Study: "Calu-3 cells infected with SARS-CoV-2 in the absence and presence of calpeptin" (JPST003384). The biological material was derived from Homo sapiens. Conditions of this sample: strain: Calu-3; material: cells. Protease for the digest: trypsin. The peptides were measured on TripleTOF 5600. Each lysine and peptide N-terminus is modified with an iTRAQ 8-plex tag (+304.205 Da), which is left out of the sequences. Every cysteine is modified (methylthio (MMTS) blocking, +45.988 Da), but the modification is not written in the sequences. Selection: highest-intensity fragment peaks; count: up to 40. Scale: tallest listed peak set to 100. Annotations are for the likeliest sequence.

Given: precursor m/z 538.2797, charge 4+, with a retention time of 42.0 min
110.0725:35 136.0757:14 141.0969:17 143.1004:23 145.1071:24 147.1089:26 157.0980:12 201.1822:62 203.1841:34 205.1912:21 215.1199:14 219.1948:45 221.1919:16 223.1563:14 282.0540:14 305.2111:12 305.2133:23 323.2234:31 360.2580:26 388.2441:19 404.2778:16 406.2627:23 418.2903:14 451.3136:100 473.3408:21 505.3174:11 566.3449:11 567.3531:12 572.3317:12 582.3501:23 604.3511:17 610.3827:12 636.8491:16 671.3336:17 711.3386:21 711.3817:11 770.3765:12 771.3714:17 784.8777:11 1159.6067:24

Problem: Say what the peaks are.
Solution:
mz,ion
305.2133,cleaved tag
406.2627,b1
451.3136,y1
582.3501,y2
636.8491,b8^2
711.3386,b9^2
784.8777,b10^2
1159.6067,b7

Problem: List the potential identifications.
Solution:
- TQQDRPEICFMK	0.99

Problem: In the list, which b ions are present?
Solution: b1, b7, b8, b9 and b10.

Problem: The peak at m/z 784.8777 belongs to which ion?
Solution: That peak, m/z 784.8777, is b10^2: the first 10 residues (TQQDRPEICF), charge 2+.

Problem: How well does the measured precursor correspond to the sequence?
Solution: The calculated m/z equals 538.2809; accordingly, the error equals -2.2 ppm.

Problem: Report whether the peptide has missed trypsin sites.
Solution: Count: 0.